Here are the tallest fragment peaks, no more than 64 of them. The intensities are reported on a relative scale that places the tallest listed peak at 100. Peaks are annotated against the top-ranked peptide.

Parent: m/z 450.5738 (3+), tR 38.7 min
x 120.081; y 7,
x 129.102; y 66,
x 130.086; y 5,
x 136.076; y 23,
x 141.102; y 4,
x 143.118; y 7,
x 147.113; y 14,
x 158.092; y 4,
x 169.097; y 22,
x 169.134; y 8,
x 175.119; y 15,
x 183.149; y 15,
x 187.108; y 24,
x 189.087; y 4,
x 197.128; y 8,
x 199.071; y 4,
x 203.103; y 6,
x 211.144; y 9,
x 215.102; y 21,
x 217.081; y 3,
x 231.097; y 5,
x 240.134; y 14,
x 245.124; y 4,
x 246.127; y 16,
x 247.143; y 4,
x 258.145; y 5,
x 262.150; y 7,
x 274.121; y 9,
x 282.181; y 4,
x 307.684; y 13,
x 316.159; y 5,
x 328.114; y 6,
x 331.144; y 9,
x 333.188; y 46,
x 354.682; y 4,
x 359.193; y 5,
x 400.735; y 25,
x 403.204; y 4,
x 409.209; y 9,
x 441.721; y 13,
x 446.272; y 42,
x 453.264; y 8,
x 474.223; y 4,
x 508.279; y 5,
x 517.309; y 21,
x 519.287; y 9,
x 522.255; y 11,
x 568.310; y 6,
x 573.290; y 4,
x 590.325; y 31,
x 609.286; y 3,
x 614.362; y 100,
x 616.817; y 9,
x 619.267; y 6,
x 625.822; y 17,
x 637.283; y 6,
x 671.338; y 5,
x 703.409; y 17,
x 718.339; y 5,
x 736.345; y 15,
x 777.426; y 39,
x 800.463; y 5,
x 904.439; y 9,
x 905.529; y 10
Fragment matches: [(175.119, "y1 +R"), (262.150, "y2 +S"), (333.188, "y3 +A"), (446.272, "y4 +I"), (517.309, "y5 +A"), (614.362, "y6 +P"), (307.684, "y6(2+)"), (777.426, "y7 +Y"), (453.264, "y8(2+) +K"), (568.310, "y10(2+) +TE"), (625.822, "y11(2+) +D"), (215.102, "b2 +VD"), (573.290, "b5 +TEK"), (736.345, "b6 +Y"), (904.439, "b8 +PA"), (158.092, "y1-NH3"), (245.124, "y2-NH3"), (316.159, "y3-NH3"), (616.817, "y11-H2O(2+)"), (718.339, "b6-H2O"), (187.108, "a2"), (141.102, "int(PA-CO)"), (169.097, "int(PA)"), (189.087, "int(DT-CO)"), (199.071, "int(DT-H2O)"), (203.103, "int(TE-CO)"), (217.081, "int(DT)"), (231.097, "int(TE)"), (240.134, "int(EK-H2O)"), (258.145, "int(EK)"), (282.181, "int(PAI)"), (359.193, "int(TEK)"), (474.223, "int(DTEK)"), (522.255, "int(TEKY)"), (136.076, "imm(Y)")]
Top candidate: VDTEKYPAIASR
Conf.: 0.99
Calculated monoisotopic mass: 1348.6987 Da
Precursor error: +0.7 ppm
Explained intensity: 61%
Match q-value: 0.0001
Observed mass: 1348.700 Da
Order not shown by the fragments: T3-E4

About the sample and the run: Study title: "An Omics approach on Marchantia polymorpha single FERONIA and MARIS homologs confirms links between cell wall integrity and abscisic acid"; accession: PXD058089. Derived from Marchantia polymorpha. The sample: run type: fraction series; material: thallus with rhizoids; pooled conditions: Tak-1, Tak-2, Mpfer-1, Mpmri-1; extract: strong cation exchange fractionation; fraction: SCX fraction 7. Enzyme: trypsin. The peptide ions were fragmented by HCD; the mass spectrometer was Q Exactive Plus.